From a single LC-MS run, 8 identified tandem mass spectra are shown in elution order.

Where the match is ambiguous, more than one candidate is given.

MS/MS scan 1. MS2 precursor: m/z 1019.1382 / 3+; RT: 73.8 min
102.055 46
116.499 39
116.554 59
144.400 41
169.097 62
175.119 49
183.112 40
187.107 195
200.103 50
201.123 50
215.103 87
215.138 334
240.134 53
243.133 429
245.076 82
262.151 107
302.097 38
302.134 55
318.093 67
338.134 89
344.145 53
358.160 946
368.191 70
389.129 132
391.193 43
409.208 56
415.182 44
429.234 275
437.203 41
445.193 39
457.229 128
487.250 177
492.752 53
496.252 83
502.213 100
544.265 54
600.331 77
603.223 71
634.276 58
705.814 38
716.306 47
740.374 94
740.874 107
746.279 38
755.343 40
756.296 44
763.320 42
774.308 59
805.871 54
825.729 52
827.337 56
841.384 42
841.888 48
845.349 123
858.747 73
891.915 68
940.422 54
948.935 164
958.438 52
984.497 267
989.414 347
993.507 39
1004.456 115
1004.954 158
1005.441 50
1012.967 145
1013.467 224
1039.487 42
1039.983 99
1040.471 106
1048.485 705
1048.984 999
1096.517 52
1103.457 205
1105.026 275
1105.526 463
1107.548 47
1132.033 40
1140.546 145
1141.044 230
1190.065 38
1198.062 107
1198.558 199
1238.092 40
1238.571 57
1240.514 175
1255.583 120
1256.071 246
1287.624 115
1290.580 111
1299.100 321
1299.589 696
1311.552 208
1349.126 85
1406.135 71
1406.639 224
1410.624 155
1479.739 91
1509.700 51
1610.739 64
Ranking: {"LEDVSDDAIAQNTATVVAHNPEENEESR picked at isotope +2": "99%"}
PTMs: none
Fragment ions: {"102.055": "imm(E)", "169.097": "internal VS-18", "175.119": "y1", "183.112": "internal TV-18", "187.107": "internal VS", "200.103": "internal AQ", "201.123": "internal TV", "215.103": "internal DV", "215.138": "a2", "243.133": "b2", "245.076": "internal ED", "262.151": "y2", "302.097": "internal DDA", "302.134": "internal DVS", "318.093": "internal SDD", "344.145": "internal EDV", "358.160": "b3", "389.129": "internal SDDA", "391.193": "y3", "415.182": "internal DDAI", "429.234": "a4", "457.229": "b4", "544.265": "b5", "634.276": "y5", "705.814": "y12^2", "755.343": "y13^2", "756.296": "b7-18", "763.320": "y6", "774.308": "b7", "805.871": "y14^2", "827.337": "b8-18", "841.384": "y15^2", "841.888": "y15^2 M+1", "845.349": "b8", "891.915": "y16^2", "940.422": "b9-18", "948.935": "y17^2", "958.438": "b9", "989.414": "y8", "1004.456": "y18-17^2", "1004.954": "y18-17^2 M+1", "1012.967": "y18^2", "1013.467": "y18^2 M+1", "1039.487": "y19-18^2", "1039.983": "y19-18^2 M+1", "1048.485": "y19^2", "1048.984": "y19^2 M+1", "1096.517": "y20-17^2", "1103.457": "y9", "1105.026": "y20^2", "1105.526": "y20^2 M+1", "1132.033": "y21-17^2", "1140.546": "y21^2", "1141.044": "y21^2 M+1", "1198.062": "y22^2", "1198.558": "y22^2 M+1", "1240.514": "y10", "1255.583": "y23^2", "1290.580": "y24-17^2", "1299.100": "y24^2", "1311.552": "y11", "1406.135": "y26^2", "1406.639": "y26^2 M+1", "1410.624": "y12", "1509.700": "y13", "1610.739": "y14"}

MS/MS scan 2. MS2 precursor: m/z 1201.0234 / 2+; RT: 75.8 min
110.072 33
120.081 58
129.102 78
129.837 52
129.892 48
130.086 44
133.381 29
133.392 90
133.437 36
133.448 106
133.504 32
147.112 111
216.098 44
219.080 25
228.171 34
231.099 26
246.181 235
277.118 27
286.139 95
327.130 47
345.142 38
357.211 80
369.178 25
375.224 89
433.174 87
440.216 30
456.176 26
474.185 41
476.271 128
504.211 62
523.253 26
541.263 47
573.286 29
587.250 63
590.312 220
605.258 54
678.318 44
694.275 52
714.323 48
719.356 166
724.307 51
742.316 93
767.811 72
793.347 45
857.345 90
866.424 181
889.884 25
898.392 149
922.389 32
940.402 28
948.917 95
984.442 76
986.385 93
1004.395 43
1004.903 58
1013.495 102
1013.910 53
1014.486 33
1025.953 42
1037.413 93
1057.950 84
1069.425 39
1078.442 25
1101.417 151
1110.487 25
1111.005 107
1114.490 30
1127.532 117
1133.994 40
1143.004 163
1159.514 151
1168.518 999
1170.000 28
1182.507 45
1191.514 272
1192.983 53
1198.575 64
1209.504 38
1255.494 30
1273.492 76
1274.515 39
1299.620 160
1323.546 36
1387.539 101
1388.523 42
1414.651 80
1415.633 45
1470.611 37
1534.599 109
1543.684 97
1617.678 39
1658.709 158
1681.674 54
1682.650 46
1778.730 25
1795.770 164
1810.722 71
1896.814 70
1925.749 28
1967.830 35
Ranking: {"DGLM[+15.9949]ATHDEDTANFFENTEVK picked at isotope +1": "99%"}
PTMs: oxidation on M4
Fragment ions: {"110.072": "imm(H)", "120.081": "imm(F)", "129.102": "y1-18", "130.086": "y1-17", "147.112": "y1", "216.098": "internal NT", "219.080": "internal M[+15.9949]A", "228.171": "y2-18", "231.099": "internal TE", "246.181": "y2", "277.118": "internal FE", "286.139": "b3", "327.130": "internal ENT-18", "345.142": "internal ENT", "357.211": "y3-18", "369.178": "b4-64", "375.224": "y3", "433.174": "b4", "440.216": "b5-64", "474.185": "internal ENTE", "476.271": "y4", "504.211": "b5", "541.263": "b6-64", "573.286": "y5-17", "587.250": "b6-18", "590.312": "y5", "605.258": "b6", "678.318": "b7-64", "694.275": "b13^2", "714.323": "a7", "719.356": "y6", "724.307": "b7-18", "742.316": "b7", "767.811": "b14^2", "793.347": "b8-64", "857.345": "b8", "866.424": "y7", "889.884": "y15-17^2", "898.392": "y15^2", "922.389": "b9-64", "940.402": "y16-17^2", "948.917": "y16^2", "984.442": "y17^2", "986.385": "b9", "1004.395": "b18-18^2", "1004.903": "b18-17^2", "1013.495": "y8", "1025.953": "y18-64^2", "1037.413": "b10-64", "1057.950": "y18^2", "1069.425": "b19-17^2", "1101.417": "b10", "1111.005": "y20-64^2", "1114.490": "y19^2", "1127.532": "y9", "1133.994": "y20-18^2", "1143.004": "y20^2", "1168.518": "parent-64^2", "1191.514": "parent-18^2", "1198.575": "y10", "1209.504": "b12-64", "1255.494": "b12-18", "1273.492": "b12", "1299.620": "y11", "1323.546": "b13-64", "1387.539": "b13", "1414.651": "y12", "1470.611": "b14-64", "1534.599": "b14", "1543.684": "y13", "1617.678": "b15-64", "1658.709": "y14", "1681.674": "b15", "1778.730": "y15-17", "1795.770": "y15", "1810.722": "b16", "1896.814": "y16"}

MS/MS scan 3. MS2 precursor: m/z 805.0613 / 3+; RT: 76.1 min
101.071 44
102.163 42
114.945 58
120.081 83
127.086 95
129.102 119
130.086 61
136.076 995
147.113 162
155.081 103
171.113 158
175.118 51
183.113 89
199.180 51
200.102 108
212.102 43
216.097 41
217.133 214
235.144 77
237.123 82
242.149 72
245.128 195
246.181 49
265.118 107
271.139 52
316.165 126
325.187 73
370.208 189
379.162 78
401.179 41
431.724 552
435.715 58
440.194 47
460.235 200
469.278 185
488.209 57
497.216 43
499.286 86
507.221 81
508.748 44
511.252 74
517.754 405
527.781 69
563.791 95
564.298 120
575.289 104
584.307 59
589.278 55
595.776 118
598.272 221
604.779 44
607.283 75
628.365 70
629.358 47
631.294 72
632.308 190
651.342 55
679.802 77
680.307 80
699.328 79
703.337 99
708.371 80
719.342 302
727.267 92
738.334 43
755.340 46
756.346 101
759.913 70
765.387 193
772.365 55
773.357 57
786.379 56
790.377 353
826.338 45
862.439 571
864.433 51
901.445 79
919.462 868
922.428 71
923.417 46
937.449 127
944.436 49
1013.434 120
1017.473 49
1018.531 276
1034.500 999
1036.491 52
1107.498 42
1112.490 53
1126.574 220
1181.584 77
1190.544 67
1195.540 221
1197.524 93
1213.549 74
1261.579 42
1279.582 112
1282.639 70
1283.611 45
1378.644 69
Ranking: {"YAGSPVQSPGYTAVPFASGGSANAR picked at isotope +1": "99%"}
PTMs: none
Fragment ions: {"101.071": "imm(Q)", "120.081": "imm(F)", "136.076": "imm(Y)", "175.118": "y1", "216.097": "internal AGS", "316.165": "internal PFA", "325.187": "internal PVQ", "379.162": "b4", "508.748": "y11-18^2", "517.754": "y11^2", "575.289": "b6", "632.308": "y7", "703.337": "b7", "719.342": "y8", "772.365": "b8-18", "773.357": "b8-17", "790.377": "b8", "919.462": "y19^2", "937.449": "y10", "944.436": "b10", "1017.473": "y11-17", "1034.500": "y11", "1107.498": "b11", "1190.544": "b12-18", "1261.579": "b13-18", "1279.582": "b13", "1378.644": "b14"}

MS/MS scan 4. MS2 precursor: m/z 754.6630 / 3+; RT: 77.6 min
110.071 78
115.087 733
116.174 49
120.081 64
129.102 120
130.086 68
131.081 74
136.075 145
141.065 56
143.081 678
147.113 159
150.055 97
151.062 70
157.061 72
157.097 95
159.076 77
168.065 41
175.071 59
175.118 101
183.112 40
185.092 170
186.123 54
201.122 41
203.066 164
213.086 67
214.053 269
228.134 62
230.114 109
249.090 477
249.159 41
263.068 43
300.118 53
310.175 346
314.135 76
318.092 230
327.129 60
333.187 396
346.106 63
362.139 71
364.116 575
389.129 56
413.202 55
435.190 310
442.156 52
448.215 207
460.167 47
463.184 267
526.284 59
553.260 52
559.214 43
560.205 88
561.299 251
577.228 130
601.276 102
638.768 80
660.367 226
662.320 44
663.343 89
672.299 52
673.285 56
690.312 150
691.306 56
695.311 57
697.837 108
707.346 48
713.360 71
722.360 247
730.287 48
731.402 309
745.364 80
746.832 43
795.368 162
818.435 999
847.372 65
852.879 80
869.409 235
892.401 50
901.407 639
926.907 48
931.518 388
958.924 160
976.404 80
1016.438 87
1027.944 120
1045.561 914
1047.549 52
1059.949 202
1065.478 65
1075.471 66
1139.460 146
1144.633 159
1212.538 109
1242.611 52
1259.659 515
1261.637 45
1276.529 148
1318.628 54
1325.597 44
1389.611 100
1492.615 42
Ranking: {"AASDDPDTVLHYEFM[+15.9949]QDYK picked at isotope +1": "99%"}
PTMs: oxidation on M15
Fragment ions: {"110.071": "imm(H)", "115.087": "a2", "120.081": "imm(F)", "129.102": "y1-18", "130.086": "y1-17", "136.075": "imm(Y)", "143.081": "b2", "147.113": "y1", "230.114": "b3", "310.175": "y2", "314.135": "internal PDT", "318.092": "internal SDD", "327.129": "b4-18", "389.129": "internal ASDD", "413.202": "internal PDTV", "442.156": "b5-18", "460.167": "b5", "526.284": "internal PDTVL", "553.260": "y4", "638.768": "y9^2", "663.343": "internal PDTVLH", "695.311": "y10^2", "795.368": "y12^2", "847.372": "y6", "852.879": "y13^2", "869.409": "y14-64^2", "892.401": "y14-18^2", "901.407": "y14^2", "958.924": "y15^2", "976.404": "y7", "1016.438": "y16^2", "1027.944": "y17-64^2", "1059.949": "y17^2", "1075.471": "y8-64", "1139.460": "y8", "1212.538": "y9-64", "1276.529": "y9", "1389.611": "y10"}

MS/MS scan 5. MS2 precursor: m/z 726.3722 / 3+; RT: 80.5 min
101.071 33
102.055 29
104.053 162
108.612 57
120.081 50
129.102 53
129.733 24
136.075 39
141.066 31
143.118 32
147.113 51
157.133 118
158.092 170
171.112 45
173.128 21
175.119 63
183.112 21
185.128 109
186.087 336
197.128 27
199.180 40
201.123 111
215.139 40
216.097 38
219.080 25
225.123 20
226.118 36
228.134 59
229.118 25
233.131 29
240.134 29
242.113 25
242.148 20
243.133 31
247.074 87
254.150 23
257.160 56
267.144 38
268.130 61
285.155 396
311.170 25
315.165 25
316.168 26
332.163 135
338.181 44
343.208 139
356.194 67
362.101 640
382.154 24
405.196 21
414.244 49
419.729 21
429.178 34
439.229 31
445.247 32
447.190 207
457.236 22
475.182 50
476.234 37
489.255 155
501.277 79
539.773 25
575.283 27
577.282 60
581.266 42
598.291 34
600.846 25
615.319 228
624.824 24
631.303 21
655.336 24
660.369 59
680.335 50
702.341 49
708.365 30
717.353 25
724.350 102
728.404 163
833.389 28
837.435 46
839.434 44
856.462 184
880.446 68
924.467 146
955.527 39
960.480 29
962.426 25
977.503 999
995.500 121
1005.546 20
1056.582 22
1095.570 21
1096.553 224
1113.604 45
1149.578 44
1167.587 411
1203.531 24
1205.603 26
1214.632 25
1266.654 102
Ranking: {"AIM[+15.9949]IADAMETGTVQINSAPAR picked at isotope +1": "90%"}
PTMs: oxidation on M3
Fragment ions: {"101.071": "imm(Q)", "102.055": "imm(E)", "104.053": "imm(M)", "157.133": "a2", "158.092": "y1-17", "175.119": "y1", "185.128": "b2", "240.134": "internal APA", "315.165": "internal INS", "332.163": "b3", "343.208": "y3", "356.194": "y7-17^2", "414.244": "y4", "419.729": "y8-18^2", "445.247": "b4", "447.190": "internal M[+15.9949]IAD", "501.277": "y5", "598.291": "y6-17", "615.319": "y6", "702.341": "b7", "728.404": "y7", "833.389": "b8", "839.434": "y8-17", "856.462": "y8", "955.527": "y9", "962.426": "b9", "1056.582": "y10", "1113.604": "y11", "1203.531": "b12-18"}

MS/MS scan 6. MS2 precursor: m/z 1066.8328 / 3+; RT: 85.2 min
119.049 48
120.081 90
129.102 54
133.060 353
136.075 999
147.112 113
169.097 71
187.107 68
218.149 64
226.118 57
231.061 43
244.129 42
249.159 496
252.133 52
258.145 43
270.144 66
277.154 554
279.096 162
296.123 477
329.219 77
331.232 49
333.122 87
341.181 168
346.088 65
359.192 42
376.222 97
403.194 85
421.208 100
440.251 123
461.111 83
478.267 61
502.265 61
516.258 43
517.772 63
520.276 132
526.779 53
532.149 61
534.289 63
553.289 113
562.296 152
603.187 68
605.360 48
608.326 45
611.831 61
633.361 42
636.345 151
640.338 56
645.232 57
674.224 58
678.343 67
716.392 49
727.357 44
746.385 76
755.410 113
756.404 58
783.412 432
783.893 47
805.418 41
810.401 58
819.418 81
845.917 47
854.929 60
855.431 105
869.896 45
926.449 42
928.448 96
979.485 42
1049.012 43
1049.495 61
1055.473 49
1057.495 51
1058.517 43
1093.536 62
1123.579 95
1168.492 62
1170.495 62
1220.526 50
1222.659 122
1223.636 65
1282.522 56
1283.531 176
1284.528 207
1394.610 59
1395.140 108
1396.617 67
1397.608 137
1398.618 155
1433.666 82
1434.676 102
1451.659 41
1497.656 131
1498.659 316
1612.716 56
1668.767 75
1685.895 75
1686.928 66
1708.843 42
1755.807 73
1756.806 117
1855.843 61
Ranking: {"FPDRPAVPATAVGTEGAAFTSAAAADDDDLYN picked at isotope +2": "90%"}
PTMs: none
Fragment ions: {"120.081": "imm(F)", "133.060": "y1", "136.075": "imm(Y)", "226.118": "internal ATA-18", "244.129": "internal ATA", "252.133": "internal PAT-18", "258.145": "internal VGT", "270.144": "internal PAT", "279.096": "y2-17", "296.123": "y2", "341.181": "internal PATA", "346.088": "internal DDD", "440.251": "internal PATAV", "461.111": "internal DDDD", "516.258": "b4", "517.772": "b10-18^2", "526.779": "b10^2", "553.289": "b11-18^2", "562.296": "b11^2", "611.831": "b12^2", "636.345": "internal PDRPAV", "640.338": "b13^2", "746.385": "b15-18^2", "783.412": "b7", "783.893": "b16^2", "810.401": "b17-18^2", "819.418": "b17^2", "845.917": "b18-18^2", "854.929": "b18^2", "855.431": "b18^2 M+1", "1049.012": "b22-18^2", "1093.536": "b23^2", "1123.579": "b11", "1222.659": "b12", "1708.843": "b18"}

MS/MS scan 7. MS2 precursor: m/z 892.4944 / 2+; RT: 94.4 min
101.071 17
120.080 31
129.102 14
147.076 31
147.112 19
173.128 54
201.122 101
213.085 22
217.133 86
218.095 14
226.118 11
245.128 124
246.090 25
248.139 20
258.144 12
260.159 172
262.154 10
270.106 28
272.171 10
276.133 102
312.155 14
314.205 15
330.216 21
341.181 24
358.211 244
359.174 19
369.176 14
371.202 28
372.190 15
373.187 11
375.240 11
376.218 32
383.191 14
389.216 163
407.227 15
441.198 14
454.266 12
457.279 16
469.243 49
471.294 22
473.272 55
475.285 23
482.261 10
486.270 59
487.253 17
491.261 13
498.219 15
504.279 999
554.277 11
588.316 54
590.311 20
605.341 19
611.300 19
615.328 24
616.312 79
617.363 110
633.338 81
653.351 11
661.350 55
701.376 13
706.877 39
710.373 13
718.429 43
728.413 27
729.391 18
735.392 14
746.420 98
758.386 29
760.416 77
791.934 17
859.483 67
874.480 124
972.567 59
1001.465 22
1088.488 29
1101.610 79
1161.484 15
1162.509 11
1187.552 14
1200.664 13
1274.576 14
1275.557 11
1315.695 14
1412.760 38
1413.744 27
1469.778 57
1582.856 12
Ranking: {"SLLGPDVELVVADVTQK picked at isotope +1": "99%"}
PTMs: none
Fragment ions: {"101.071": "imm(Q)", "129.102": "y1-18", "147.112": "y1", "173.128": "a2", "201.122": "b2", "258.144": "y2-17", "270.106": "internal GPD", "312.155": "internal PDV", "314.205": "b3", "358.211": "y3-18", "369.176": "internal GPDV", "376.218": "y3", "383.191": "internal LGPD", "441.198": "internal PDVE", "457.279": "y4-18", "475.285": "y4", "554.277": "internal PDVEL", "590.311": "y5", "653.351": "internal PDVELV", "661.350": "y6", "706.877": "y13^2", "735.392": "y14^2", "760.416": "y7", "791.934": "y15^2", "859.483": "y8", "972.567": "y9", "1101.610": "y10", "1315.695": "y12", "1412.760": "y13", "1469.778": "y14", "1582.856": "y15"}

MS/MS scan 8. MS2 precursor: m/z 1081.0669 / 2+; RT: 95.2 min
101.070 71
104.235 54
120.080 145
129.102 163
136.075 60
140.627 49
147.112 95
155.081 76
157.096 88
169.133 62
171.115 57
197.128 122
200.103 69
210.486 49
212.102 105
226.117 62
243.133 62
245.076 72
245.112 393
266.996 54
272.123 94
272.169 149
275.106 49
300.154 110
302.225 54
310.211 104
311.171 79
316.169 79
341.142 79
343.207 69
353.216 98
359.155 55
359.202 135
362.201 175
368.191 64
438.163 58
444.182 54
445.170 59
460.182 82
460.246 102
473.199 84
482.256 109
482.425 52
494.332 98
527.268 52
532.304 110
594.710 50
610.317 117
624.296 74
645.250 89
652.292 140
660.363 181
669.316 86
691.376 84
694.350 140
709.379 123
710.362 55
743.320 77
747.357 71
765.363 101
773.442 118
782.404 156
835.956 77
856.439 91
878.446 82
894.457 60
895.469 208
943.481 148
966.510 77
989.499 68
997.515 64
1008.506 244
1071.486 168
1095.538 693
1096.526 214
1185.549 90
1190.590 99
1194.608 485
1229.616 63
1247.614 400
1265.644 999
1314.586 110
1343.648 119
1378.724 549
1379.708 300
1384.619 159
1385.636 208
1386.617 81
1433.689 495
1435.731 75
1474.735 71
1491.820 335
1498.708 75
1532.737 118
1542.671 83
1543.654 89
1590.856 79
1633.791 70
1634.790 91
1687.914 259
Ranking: {"GDVSNPVLLAVSNTVSFTSPR picked at isotope +1": "99%"}
PTMs: none
Fragment ions: {"120.080": "imm(F)", "169.133": "internal PV-28", "197.128": "internal PV", "212.102": "internal NP", "272.123": "b3", "272.169": "y2", "310.211": "internal PVL", "311.171": "internal NPV", "341.142": "b4-18", "359.155": "b4", "359.202": "y3", "460.246": "y4", "473.199": "b5", "494.332": "internal PVLLA", "652.292": "b7-17", "669.316": "b7", "694.350": "y6", "782.404": "b8", "835.956": "y16-17^2", "878.446": "b9-17", "894.457": "y8", "966.510": "b10", "1008.506": "y9", "1095.538": "y10", "1194.608": "y11", "1265.644": "y12", "1378.724": "y13", "1491.820": "y14", "1687.914": "y16"}

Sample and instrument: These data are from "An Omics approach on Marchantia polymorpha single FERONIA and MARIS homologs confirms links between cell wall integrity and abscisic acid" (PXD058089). The sample derives from Marchantia polymorpha. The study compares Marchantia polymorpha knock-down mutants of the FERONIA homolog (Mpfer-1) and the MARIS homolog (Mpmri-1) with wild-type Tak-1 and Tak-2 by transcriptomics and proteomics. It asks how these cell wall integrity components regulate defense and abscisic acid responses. Experimental condition: run type: fraction series; material: thallus with rhizoids; pooled conditions: Tak-1, Tak-2, Mpfer-1, Mpmri-1; extract: strong cation exchange fractionation; fraction: SCX fraction 5. The digest was prepared with trypsin. Fragment spectra were generated by HCD and measured on Q Exactive Plus.